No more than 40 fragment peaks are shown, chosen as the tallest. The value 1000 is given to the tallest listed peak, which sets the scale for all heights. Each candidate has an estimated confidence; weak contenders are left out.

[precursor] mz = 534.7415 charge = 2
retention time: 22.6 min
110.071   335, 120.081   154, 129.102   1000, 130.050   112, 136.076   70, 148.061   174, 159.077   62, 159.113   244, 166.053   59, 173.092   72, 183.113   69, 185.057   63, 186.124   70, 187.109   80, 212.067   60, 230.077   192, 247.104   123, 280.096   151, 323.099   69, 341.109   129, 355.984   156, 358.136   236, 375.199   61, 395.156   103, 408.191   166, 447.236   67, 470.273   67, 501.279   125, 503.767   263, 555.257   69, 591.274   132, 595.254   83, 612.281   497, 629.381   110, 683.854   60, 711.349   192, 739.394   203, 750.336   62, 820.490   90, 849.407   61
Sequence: DNQVGFKNM(ox)
Posterior probability: 0.99
Mass error: -2.0 ppm; Share of listed intensity explained: 34%; Cleavages seen: 7 of 8; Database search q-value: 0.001; Protein: Proteasome subunit beta type-1 (PSMB1, P20618); Location: 178-186; Species: Homo sapiens; Measured neutral mass: 1067.468 Da; Order taken from the database: D1-N2
Fragment annotation: 120.081 imm(F) | 166.053 y1 | 212.067 b2-H2O | 230.077 b2 | 280.096 y2 | 341.109 b3-NH3 | 358.136 b3 | 408.191 y3 | 447.236 int. GFKN | 555.257 y4 | 595.254 y5-NH3 | 612.281 y5 | 711.349 y6

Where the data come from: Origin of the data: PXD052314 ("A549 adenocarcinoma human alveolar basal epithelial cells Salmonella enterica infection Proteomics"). The study's record names Escherichia coli and Homo sapiens. Sample details: strain: A549; material: cells. Measurement was carried out with no protease digestion. MS instrument: Orbitrap Exploris 480 | fragmentation: HCD.